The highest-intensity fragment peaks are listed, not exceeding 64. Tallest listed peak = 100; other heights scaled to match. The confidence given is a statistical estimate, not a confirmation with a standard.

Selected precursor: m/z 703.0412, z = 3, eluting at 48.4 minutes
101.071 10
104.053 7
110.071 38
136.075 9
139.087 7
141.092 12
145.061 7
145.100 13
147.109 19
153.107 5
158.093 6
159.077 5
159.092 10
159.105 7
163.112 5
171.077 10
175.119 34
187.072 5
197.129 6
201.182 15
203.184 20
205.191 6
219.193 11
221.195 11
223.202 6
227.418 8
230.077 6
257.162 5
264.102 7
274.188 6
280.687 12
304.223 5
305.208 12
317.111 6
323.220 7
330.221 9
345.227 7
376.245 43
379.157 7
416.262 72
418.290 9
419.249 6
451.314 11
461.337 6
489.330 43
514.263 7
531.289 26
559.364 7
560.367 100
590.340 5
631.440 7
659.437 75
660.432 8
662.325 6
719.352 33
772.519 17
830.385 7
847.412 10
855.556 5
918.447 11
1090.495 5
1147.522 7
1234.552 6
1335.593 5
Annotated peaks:
ion	m/z
y1 +R	175.119
y2 +V	274.188
y3 +A	345.227
y4 +A	416.262
y5 +N(deam)	531.289
y6 +M	662.325
y7 +G	719.352
y8 +Q	847.412
y9 +A	918.447
y11 +GD	1090.495
y12 +G	1147.522
y13 +S	1234.552
y14 +T	1335.593
b1 +(itraq8)-A	376.245
b2 +I	489.330
b3 +A	560.367
b4 +V	659.437
b5 +L	772.519
y1-NH3	158.093
y2-NH3	257.162
y5-NH3	514.263
y8-NH3	830.385
b6-H2O	855.556
a2	461.337
int. SG	145.061
int. DA-CO	159.077
int. DA	187.072
int. GGD	230.077
int. SGGD	317.111
immonium Q	101.071
immonium M	104.053
Matches:
1) (itraq8)-AIAVLTSGGDAQGMN(deam)AAVR - secure, 99%
Chemical formula: C81[13C]7H151N26[15N]O30S
Monoisotopic mass: 2106.1046 Da
Error: -1.3 ppm
Share of listed intensity explained: 64%
Backbone bonds with an ion: 17 of 18
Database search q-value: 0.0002

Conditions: Taxon: Capra hircus. Experimental condition: strain: Anhui white goat; material: ovary; itraq mix: prepubertal and pubertal ovaries. The protein sample was treated with trypsin for digestion. MS/MS acquired on Q Exactive HF.